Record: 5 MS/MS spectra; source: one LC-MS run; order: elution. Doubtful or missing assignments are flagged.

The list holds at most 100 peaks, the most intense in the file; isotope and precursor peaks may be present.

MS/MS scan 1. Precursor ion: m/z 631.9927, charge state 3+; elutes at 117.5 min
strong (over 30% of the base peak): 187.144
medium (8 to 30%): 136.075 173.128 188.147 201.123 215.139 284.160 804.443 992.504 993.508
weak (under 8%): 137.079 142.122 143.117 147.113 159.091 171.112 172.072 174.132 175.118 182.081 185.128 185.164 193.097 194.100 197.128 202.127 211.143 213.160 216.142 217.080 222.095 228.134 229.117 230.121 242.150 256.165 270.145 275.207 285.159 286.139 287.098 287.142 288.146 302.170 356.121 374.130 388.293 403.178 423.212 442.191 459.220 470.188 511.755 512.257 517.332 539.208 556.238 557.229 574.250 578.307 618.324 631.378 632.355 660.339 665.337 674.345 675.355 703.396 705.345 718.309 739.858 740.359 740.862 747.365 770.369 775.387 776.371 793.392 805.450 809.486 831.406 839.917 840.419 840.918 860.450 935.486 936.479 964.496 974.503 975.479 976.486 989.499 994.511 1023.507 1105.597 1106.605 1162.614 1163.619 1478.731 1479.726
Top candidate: TLSITDNGIGMTADEVKK at M+1, 65%
Ion assignments:
- y1, 147.11
- a2, 187.14
- a2 M+1, 188.15
- b2-H2O, 197.13
- b2, 215.14
- b2 M+1, 216.14
- internal GIG, 228.13
- y2, 275.21
- b3-H2O, 284.16
- internal DNG, 287.10
- b3, 302.17
- y14^2, 739.86
- y14^2 M+1, 740.36
- y14^2 M+2, 740.86
- y16-NH3^2, 831.41
- y16^2, 839.92
- y16^2 M+1, 840.42
- y16^2 M+2, 840.92

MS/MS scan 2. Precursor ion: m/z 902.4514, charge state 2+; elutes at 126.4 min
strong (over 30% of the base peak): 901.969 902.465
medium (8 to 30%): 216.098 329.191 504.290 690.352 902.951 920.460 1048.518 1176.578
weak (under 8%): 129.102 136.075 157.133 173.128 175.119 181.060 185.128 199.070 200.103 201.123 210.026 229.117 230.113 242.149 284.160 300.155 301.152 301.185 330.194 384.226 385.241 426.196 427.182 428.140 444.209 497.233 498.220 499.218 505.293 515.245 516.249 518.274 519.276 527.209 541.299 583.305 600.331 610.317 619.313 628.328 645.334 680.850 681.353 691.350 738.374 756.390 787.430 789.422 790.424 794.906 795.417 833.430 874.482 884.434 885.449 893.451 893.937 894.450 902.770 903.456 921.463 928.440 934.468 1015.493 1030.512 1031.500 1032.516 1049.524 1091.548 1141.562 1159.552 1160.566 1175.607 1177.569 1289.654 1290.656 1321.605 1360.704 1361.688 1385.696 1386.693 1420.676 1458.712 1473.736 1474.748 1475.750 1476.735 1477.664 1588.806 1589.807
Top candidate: SQLDALQQMVADSNKR, 99%
Monoisotopic mass: 1802.8945 Da
Ion assignments:
- internal AL-CO, 157.13
- y1, 175.12
- internal AL, 185.13
- b2-NH3, 199.07
- internal LD-CO, 201.12
- b2, 216.10
- internal LD, 229.12
- internal QL, 242.15
- internal LDA, 300.16
- a3, 301.19
- b4-H2O, 426.20
- b4-NH3, 427.18
- b4, 444.21
- b5-H2O, 497.23
- b5-NH3, 498.22
- y4, 504.29
- y4 M+1, 505.29
- b5, 515.25
- b5 M+1, 516.25
- a6, 600.33
- b6-H2O, 610.32
- y5, 619.31
- b6, 628.33
- y11^2, 645.33
- y12^2, 680.85
- y12^2 M+1, 681.35
- y6, 690.35
- y6 M+1, 691.35
- y13^2, 738.37
- b7, 756.39
- y7, 789.42
- y7 M+1, 790.42
- y14^2, 794.91
- b8, 884.43
- p-H2O^2, 893.45
- p-NH3^2, 893.94
- y8, 920.46
- y8 M+1, 921.46
- b9, 1015.49
- y9-H2O, 1030.51
- y9-NH3, 1031.50
- y9, 1048.52
- y9 M+1, 1049.52
- y10-NH3, 1159.55
- y10, 1176.58
- y11, 1289.65
- y11 M+1, 1290.66
- y12, 1360.70
- y13-NH3, 1458.71
- y14, 1588.81
- y14 M+1, 1589.81

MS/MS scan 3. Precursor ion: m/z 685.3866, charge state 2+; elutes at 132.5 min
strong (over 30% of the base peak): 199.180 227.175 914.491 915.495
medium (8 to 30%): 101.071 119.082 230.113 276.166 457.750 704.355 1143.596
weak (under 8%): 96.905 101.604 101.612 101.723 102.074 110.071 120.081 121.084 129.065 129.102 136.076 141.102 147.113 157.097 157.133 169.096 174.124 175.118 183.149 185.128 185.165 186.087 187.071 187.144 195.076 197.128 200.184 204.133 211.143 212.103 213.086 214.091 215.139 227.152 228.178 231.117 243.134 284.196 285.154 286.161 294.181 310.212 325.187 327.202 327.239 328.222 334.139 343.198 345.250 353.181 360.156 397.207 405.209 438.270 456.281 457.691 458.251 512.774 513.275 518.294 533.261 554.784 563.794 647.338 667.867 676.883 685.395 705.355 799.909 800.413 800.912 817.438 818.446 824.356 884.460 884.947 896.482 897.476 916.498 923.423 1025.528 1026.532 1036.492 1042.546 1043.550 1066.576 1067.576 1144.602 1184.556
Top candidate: LLTQPLGELE[Methyl]SR, 65% / LLTQPLGELESR[Methyl], 15%
These differ only in where the modification sits.
Ion assignments, assuming the first:
- Imm-Q, 101.07
- y1, 175.12
- internal PL-CO, 183.15
- internal GE, 187.07
- internal LT-CO, 187.14
- internal LT-H2O, 197.13
- a2, 199.18
- a2 M+1, 200.18
- internal PL, 211.14
- internal TQ-H2O, 212.10
- internal LT, 215.14
- b2, 227.18
- b2 M+1, 228.18
- internal TQ, 230.11
- internal TQ M+1, 231.12
- internal EL, 243.13
- b3-H2O, 310.21
- internal LTQ-H2O, 325.19
- b3, 328.22
- internal LTQ, 343.20
- internal PLGE, 397.21
- y3, 405.21
- b4-H2O, 438.27
- b4, 456.28
- y8^2, 457.75
- y8^2 M+1, 458.25
- y9-H2O^2, 512.77
- y9-H2O^2 M+1, 513.28
- y4, 518.29
- y10-NH3^2, 563.79
- y5, 647.34
- y6, 704.36
- y6 M+1, 705.36
- y7-NH3, 800.41
- y7, 817.44
- y7 M+1, 818.45
- y8-H2O, 896.48
- y8, 914.49
- y8 M+1, 915.50
- y8 M+2, 916.50
- y9-NH3, 1025.53
- y9-NH3 M+1, 1026.53
- y9, 1042.55
- y9 M+1, 1043.55
- y10, 1143.60
- y10 M+1, 1144.60

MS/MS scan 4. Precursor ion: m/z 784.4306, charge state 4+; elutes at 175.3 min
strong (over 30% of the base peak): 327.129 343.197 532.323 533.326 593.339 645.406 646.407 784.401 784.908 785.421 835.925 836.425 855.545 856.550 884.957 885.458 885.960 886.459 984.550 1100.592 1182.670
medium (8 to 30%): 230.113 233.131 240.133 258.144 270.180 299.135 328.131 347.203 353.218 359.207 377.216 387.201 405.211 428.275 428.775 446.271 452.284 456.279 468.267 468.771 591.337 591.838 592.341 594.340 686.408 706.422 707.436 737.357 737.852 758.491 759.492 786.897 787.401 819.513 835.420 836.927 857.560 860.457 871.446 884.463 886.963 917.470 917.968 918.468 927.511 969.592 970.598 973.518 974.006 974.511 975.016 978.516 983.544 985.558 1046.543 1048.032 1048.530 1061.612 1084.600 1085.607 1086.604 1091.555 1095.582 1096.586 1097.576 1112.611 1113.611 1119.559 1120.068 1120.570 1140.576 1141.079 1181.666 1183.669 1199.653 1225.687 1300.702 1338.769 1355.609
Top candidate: IAPPTSGEKVTFKDGEPVVPDNPIIPFIR at M+1, 90%
Monoisotopic mass: 3132.6859 Da
Ion assignments:
- y7^2, 428.28
- y7^2 M+1, 428.78
- y4, 532.32
- y4 M+1, 533.33
- y10^2, 591.34
- y10^2 M+1, 591.84
- y10^2 M+2, 592.34
- y5, 645.41
- y5 M+1, 646.41
- y6, 758.49
- y6 M+1, 759.49
- y7, 855.55
- y7 M+1, 856.55
- y7 M+2, 857.56
- y8, 969.59
- y8 M+1, 970.60
- y10, 1181.67
- y10 M+1, 1182.67
- y10 M+2, 1183.67

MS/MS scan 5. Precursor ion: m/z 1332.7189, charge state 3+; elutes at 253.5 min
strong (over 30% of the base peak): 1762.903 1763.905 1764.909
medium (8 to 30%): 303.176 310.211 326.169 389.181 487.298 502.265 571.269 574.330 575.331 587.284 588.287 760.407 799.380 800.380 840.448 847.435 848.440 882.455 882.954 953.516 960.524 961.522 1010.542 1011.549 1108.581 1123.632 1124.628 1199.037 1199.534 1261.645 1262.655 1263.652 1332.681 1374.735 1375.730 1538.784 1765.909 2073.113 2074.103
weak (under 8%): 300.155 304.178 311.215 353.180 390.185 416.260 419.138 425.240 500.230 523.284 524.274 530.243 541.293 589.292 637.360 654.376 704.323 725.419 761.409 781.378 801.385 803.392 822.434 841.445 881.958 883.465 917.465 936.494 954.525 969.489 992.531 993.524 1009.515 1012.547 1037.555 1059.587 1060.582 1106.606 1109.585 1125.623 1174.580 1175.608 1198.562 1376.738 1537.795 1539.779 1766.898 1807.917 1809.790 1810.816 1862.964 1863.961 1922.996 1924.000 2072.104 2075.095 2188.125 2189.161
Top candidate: QLLADIADLGLPTATEALDPIVPQYISDVLSWSAIGAR at M+3, 95%
Monoisotopic mass: 3992.1146 Da
Ion assignments:
- internal LAD, 300.16
- y3, 303.18
- y3 M+1, 304.18
- internal PIV, 310.21
- internal PIV M+1, 311.22
- internal LDP, 326.17
- internal PQY, 389.18
- internal PQY M+1, 390.19
- y4, 416.26
- internal DPIV, 425.24
- y5, 487.30
- internal PTATE, 500.23
- internal PQYI, 502.27
- b5-H2O, 523.28
- b5-NH3, 524.27
- b5, 541.29
- internal PTATEA, 571.27
- y6, 574.33
- y6 M+1, 575.33
- internal PQYIS, 589.29
- b6-NH3, 637.36
- b6, 654.38
- internal PQYISD, 704.32
- b7, 725.42
- y7, 760.41
- y7 M+1, 761.41
- b8-H2O, 822.43
- b8, 840.45
- b8 M+1, 841.45
- y8, 847.44
- y8 M+1, 848.44
- y16^2, 881.96
- y16^2 M+1, 882.46
- y16^2 M+2, 882.95
- b9-NH3, 936.49
- b9, 953.52
- b9 M+1, 954.53
- y9, 960.52
- y9 M+1, 961.52
- b10-H2O, 992.53
- b10-NH3, 993.52
- b10, 1010.54
- b10 M+1, 1011.55
- b10 M+2, 1012.55
- y10, 1059.59
- y10 M+1, 1060.58
- b11-NH3, 1106.61
- b11, 1123.63
- b11 M+1, 1124.63
- b11 M+2, 1125.62
- y12, 1261.65
- y12 M+1, 1262.66
- y12 M+2, 1263.65
- y13, 1374.74
- b14-NH3, 1375.73
- b14-NH3 M+1, 1376.74
- y14, 1537.80
- y16, 1762.90
- y16 M+1, 1763.91
- y16 M+2, 1764.91
- y16 M+3, 1765.91
- y19, 2072.10
- y19 M+1, 2073.11
- y19 M+2, 2074.10
- y19 M+3, 2075.10

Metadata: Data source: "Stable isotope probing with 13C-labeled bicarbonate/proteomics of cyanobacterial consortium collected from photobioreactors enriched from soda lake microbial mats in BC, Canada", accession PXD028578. Recorded for this sample: organism: cyanobacterial consortium (Candidatus Phormidium alkaliphilum with heterotrophic bacteria); material: cell pellet; treatment: 13C-bicarbonate (2% 13C); setting: stirred photobioreactor, 16:8 h light:dark. Proteins were cut into peptides with trypsin. Peptides were fragmented with HCD and the spectra were recorded on Q Exactive.